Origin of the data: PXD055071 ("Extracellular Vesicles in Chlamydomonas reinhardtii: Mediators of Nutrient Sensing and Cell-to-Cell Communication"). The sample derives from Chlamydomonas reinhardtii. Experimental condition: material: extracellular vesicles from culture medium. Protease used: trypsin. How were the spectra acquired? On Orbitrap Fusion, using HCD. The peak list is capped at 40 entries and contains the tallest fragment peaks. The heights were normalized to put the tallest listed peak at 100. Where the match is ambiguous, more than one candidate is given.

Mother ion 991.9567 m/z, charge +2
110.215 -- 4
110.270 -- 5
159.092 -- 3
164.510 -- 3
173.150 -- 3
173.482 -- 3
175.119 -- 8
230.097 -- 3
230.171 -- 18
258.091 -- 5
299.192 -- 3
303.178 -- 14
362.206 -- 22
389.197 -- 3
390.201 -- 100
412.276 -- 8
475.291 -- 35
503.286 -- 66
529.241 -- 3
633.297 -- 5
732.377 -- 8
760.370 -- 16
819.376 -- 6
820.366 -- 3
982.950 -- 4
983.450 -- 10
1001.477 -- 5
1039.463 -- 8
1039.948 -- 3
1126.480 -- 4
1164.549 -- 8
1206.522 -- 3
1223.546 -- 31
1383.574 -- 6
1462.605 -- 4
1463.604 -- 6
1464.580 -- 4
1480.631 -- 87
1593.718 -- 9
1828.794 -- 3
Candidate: [TMT6plex]-C[Carbamidomethyl]IPC[Carbamidomethyl]PSGYWSNEGAR - high, 99%
Precursor error: +0.5 ppm | Matched intensity: 90% | Stretches of unproven order: P5-S6, S10-E12, G13-A14
Marked peaks:
110.215 -- 4 none
110.270 -- 5 none
159.092 -- 3 imm W
164.510 -- 3 none
173.150 -- 3 none
173.482 -- 3 none
175.119 -- 8 y(1)
230.097 -- 3 internal PC[Carbamidomethyl]-28
230.171 -- 18 intact tag
258.091 -- 5 internal PC[Carbamidomethyl]
299.192 -- 3 none
303.178 -- 14 y(3)
362.206 -- 22 a(1)
389.197 -- 3 none
390.201 -- 100 b(1)
412.276 -- 8 none
475.291 -- 35 a(2)
503.286 -- 66 b(2)
529.241 -- 3 y(5)-17
633.297 -- 5 y(6)
732.377 -- 8 a(4)
760.370 -- 16 b(4)
819.376 -- 6 y(7)
820.366 -- 3 none
982.950 -- 4 precursor-18^2
983.450 -- 10 precursor-17^2
1001.477 -- 5 b(7)
1039.463 -- 8 y(9)
1039.948 -- 3 none
1126.480 -- 4 none
1164.549 -- 8 b(8)
1206.522 -- 3 y(11)-17
1223.546 -- 31 y(11)
1383.574 -- 6 y(12)
1462.605 -- 4 none
1463.604 -- 6 y(13)-17
1464.580 -- 4 none
1480.631 -- 87 y(13)
1593.718 -- 9 y(14)
1828.794 -- 3 none